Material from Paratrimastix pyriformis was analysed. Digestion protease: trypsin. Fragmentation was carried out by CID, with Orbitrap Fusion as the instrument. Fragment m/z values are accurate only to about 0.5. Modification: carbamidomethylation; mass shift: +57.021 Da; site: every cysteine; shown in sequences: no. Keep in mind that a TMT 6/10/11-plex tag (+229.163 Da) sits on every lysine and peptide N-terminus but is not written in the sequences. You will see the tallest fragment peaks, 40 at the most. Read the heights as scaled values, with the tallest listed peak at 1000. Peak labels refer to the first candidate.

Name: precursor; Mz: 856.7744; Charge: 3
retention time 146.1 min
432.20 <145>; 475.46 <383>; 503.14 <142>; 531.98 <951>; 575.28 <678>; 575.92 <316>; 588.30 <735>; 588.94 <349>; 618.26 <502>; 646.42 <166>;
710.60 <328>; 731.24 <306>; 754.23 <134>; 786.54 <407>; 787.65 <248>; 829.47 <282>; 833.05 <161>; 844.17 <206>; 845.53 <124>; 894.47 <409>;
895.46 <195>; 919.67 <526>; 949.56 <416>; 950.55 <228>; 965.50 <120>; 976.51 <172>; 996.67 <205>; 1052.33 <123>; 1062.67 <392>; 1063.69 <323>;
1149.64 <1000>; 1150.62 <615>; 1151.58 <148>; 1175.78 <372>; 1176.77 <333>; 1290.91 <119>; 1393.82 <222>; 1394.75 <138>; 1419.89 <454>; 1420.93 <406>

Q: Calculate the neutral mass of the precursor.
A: 2567.301 Da, from (m/z − 1.00728) × 3.

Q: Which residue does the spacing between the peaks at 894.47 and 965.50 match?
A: The separation is 71.03, consistent with alanine (A) at residue mass 71.04.

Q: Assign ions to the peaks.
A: 432.20 y3 | 575.28 y10(2+) | 618.26 y5 | 710.60 b11(2+) | 731.24 y6 | 754.23 y13(2+) | 786.54 b6 | 787.65 b6 M+1 | 894.47 y7 | 895.46 y7 M+1 | 919.67 b15(2+) | 949.56 b7 | 950.55 b7 M+1 | 965.50 y8 | 976.51 b16(2+) | 1062.67 b8 | 1063.69 b8 M+1 | 1149.64 y10 | 1150.62 y10 M+1 | 1175.78 b9 | 1176.77 b9 M+1 | 1290.91 b10 | 1393.82 y12 | 1394.75 y12 M+1 | 1419.89 b11 | 1420.93 b11 M+1

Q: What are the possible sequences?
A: GLASDIYLIDEPSAYLDAEQR
ID confidence: near certain

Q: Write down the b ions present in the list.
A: b6, b7, b8, b9, b10, b11, b15 and b16.